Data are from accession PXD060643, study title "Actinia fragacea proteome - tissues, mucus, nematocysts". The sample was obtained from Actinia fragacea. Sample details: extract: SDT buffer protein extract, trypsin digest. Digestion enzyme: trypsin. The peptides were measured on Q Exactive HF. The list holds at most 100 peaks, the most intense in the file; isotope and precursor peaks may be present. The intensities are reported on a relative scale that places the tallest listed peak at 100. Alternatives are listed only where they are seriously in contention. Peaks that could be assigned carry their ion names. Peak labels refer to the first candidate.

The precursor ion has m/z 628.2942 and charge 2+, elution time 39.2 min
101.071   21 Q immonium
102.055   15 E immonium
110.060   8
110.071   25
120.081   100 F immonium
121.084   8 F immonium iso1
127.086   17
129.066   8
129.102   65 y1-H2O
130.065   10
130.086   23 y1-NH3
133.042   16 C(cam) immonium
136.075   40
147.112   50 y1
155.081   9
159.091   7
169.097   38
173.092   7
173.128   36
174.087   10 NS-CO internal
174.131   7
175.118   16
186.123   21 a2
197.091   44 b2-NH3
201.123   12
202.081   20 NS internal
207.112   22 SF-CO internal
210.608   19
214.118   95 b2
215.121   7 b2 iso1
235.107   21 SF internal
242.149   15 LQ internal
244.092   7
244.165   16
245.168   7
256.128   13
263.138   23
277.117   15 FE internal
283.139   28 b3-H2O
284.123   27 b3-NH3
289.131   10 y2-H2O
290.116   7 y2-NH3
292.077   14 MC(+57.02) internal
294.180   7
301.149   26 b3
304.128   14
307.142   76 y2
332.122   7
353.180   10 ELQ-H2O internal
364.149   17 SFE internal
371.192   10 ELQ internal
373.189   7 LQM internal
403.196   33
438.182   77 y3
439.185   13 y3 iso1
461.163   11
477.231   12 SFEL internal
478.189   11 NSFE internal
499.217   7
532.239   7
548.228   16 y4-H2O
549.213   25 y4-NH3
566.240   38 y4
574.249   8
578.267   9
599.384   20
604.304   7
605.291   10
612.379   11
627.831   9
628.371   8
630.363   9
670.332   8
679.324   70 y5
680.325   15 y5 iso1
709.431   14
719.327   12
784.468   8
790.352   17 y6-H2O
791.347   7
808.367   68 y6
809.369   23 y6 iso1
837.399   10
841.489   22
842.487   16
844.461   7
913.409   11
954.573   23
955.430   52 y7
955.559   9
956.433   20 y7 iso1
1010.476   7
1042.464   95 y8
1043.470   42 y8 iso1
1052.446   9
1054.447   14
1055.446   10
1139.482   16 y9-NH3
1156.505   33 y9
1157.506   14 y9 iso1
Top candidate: VNSFELQMC(+57.02)K [99%]
Modifications: carbamidomethylation on C9
Precursor error: +0.1 ppm
Intensity explained: 68%
Source protein: Mucin-5AC-like (LOC116293413, A0A6P8HLS4)
Position in protein: 1435-1444
Observed mass: 1254.574 Da
Specificity: one end was not made by the enzyme
Order not fixed by the main ion series: none